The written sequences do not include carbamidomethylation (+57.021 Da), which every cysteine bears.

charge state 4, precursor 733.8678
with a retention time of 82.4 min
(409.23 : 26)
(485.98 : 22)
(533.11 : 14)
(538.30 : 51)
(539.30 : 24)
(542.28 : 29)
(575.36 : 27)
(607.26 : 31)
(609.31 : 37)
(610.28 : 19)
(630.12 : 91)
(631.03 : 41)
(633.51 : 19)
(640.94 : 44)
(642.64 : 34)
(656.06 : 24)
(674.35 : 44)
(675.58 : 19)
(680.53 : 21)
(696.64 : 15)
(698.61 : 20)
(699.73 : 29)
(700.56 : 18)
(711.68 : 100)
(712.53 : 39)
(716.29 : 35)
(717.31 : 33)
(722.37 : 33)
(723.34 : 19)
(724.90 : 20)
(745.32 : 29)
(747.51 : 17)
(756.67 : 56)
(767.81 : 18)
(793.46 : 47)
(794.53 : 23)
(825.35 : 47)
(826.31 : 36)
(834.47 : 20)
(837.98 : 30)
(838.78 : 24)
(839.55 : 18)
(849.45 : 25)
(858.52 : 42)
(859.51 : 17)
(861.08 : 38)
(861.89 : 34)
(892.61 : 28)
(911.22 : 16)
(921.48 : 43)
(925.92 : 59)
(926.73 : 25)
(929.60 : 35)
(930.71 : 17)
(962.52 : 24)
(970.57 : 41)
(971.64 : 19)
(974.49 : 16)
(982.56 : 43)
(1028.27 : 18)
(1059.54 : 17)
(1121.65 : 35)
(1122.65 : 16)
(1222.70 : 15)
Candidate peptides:
* RLGVIGAN[+0.9840]GMIEADIYGNVNSTHVMGSR, probability 80%
* something unlisted, probability 20%
Matched peaks: {"409.23": "b4-NH3", "485.98": "b10++", "542.28": "b11++", "642.64": "b13++", "699.73": "b14++", "747.51": "b15-H2O++", "756.67": "b15++", "767.81": "y14++", "825.35": "y15++", "837.98": "b16++", "861.08": "y16++", "925.92": "y17++", "970.57": "b10", "971.64": "b10 isotope"}

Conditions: The origin of the sample is Cutibacterium granulosum DSM 20700. Peptides were produced with trypsin as the protease. Note that the data were acquired on Orbitrap Fusion Lumos with CID fragmentation. Expect fragment mass errors of up to 0.5 m/z.